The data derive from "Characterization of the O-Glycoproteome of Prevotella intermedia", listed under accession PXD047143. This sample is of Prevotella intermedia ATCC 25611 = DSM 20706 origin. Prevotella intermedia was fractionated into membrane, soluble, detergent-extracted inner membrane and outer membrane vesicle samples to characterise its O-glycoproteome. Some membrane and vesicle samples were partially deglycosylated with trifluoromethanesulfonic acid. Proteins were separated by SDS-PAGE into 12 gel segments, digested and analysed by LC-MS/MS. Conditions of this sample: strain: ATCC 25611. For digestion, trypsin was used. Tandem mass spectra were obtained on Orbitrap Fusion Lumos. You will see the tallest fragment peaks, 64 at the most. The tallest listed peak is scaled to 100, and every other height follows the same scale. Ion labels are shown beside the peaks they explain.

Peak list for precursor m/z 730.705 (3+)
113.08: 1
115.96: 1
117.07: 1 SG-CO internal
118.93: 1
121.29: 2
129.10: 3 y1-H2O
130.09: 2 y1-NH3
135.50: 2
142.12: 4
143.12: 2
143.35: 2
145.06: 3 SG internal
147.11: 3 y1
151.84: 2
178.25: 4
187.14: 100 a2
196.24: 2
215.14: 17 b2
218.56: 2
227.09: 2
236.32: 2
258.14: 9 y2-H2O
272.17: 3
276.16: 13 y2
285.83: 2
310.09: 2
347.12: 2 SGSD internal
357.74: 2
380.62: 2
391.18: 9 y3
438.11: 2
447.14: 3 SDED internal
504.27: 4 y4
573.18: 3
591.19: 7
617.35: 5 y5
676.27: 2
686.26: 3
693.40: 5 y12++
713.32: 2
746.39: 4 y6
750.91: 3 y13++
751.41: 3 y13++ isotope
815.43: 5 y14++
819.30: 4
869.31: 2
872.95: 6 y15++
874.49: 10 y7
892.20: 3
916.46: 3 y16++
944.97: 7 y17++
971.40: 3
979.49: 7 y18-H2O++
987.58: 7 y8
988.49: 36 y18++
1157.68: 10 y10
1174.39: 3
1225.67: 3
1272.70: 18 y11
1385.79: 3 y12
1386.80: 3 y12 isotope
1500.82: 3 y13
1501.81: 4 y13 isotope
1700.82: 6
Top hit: TISGSDEDIDGLIKELLDEK
Est. probability: 0.99
Formula: C93H156N22O38
Monoisotopic mass: 2189.0951 Da
Share of listed intensity explained: 79%
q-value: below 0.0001
Neutral mass: 2189.093 Da